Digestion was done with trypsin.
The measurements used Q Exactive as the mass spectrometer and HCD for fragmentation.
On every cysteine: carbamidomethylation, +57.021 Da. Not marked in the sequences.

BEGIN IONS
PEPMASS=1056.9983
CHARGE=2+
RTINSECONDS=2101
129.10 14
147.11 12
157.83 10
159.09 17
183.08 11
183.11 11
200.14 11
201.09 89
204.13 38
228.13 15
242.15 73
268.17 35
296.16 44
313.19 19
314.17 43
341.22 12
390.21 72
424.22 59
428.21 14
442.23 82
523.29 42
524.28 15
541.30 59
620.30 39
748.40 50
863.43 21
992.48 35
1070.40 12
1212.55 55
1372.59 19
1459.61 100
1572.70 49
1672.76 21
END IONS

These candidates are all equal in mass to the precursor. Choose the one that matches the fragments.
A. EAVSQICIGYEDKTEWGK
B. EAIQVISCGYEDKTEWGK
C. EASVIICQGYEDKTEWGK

Option B.

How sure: 99%
Ions assigned: 129.10 is y1-H2O, 147.11 is y1, 159.09 is imm. W, 183.08 is b2-H2O, 200.14 is int QV-CO, 201.09 is b2, 204.13 is y2, 228.13 is int QV, 242.15 is int IQ, 296.16 is b3-H2O, 313.19 is int AIQ, 314.17 is b3, 341.22 is int IQV, 390.21 is y3, 424.22 is b4-H2O, 442.23 is b4, 523.29 is b5-H2O, 524.28 is b5-NH3, 541.30 is b5, 620.30 is y5, 748.40 is y6, 863.43 is y7, 1212.55 is y10, 1372.59 is y11, 1459.61 is y12, 1572.70 is y13